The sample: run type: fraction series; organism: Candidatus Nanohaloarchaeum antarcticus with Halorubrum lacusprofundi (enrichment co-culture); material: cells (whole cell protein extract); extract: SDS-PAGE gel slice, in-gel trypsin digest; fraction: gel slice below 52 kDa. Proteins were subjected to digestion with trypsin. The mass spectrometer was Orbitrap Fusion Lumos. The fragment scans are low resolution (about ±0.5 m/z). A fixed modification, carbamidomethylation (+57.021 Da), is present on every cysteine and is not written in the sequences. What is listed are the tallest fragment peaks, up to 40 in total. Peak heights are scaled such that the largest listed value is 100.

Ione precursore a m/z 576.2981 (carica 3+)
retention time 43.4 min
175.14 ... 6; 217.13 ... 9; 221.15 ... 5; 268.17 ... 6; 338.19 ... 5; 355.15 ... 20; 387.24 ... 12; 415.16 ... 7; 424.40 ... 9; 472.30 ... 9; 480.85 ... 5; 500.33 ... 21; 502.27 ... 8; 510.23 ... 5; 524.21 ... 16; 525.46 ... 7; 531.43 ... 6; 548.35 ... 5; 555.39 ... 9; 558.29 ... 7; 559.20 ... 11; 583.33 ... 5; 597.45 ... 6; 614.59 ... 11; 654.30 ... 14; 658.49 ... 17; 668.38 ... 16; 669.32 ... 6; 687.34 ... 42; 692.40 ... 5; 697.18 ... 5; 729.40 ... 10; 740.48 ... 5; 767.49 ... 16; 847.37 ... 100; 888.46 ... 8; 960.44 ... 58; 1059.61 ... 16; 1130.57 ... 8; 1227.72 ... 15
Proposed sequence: MLAALPAVICYWYR [0.99]
Monoisotopic mass: 1725.8735 Da | Precursor error: -0.6 ppm | Intensity explained: 69% | Bonds covered: 10 of 13 | Order taken from the database: M1-A4
Peak assignments:
175.14	y(1)
217.13	a(2)
338.19	y(2)
387.24	b(4)
424.40	y(5)++
472.30	a(5)
480.85	y(6)++
500.33	b(5)
524.21	y(3)
597.45	b(6)
614.59	y(9)++
668.38	b(7)
687.34	y(4)
767.49	b(8)
847.37	y(5)
960.44	y(6)
1059.61	y(7)
1130.57	y(8)
1227.72	y(9)